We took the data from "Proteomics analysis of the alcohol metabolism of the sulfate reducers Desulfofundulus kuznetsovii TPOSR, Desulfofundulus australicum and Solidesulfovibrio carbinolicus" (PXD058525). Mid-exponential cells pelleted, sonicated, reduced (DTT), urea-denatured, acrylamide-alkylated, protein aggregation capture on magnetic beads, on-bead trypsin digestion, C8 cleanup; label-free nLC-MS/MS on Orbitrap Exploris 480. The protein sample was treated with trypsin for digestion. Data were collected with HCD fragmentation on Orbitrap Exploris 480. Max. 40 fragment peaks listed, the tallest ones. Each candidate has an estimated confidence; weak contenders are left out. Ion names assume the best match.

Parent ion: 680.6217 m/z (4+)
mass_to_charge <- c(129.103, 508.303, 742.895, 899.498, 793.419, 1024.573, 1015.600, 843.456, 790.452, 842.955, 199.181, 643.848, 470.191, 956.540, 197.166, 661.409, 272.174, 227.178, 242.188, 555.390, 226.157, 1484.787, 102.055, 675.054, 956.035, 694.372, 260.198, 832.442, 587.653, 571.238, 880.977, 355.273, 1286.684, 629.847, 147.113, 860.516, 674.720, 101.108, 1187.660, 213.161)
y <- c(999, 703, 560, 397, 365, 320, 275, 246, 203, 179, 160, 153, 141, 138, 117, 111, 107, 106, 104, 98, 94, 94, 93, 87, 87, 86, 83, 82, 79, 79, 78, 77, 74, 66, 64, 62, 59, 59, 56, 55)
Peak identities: 147.113 (y1 +K); 260.198 (y2 +I); 860.516 (y7); 1286.684 (y11); 643.848 (y11(2+)); 694.372 (y12(2+) +T); 832.442 (y14(2+) +YL); 880.977 (y15(2+) +P); 587.653 (y15(3+)); 227.178 (b2 +IL); 129.103 (y1-H2O); 199.181 (a2); 101.108 (K immonium); 102.055 (E immonium)
Putative peptide: ILEKMESKPYLTPAEETELKEIK
How sure: 0.90
Alternative assignments: nothing close
Precursor mass error: +6.4 ppm; Intensity explained: 31%; Bonds covered: 8 of 22; Protein match: DUF465 domain-containing protein (C3Y92_10465, A0A4P6HLP8); Residues: 32-54; Measured neutral mass: 2718.458 Da
Probably mixed in: KIIVTPEAGDPKEYLIPR [z=3] - 242.188 (b2); 272.174 (y2); 355.273 (b3); 555.390 (b5); 661.409 (y5); 790.452 (y6); 1015.600 (y8); 1024.573 (b10); 1484.787 (y13)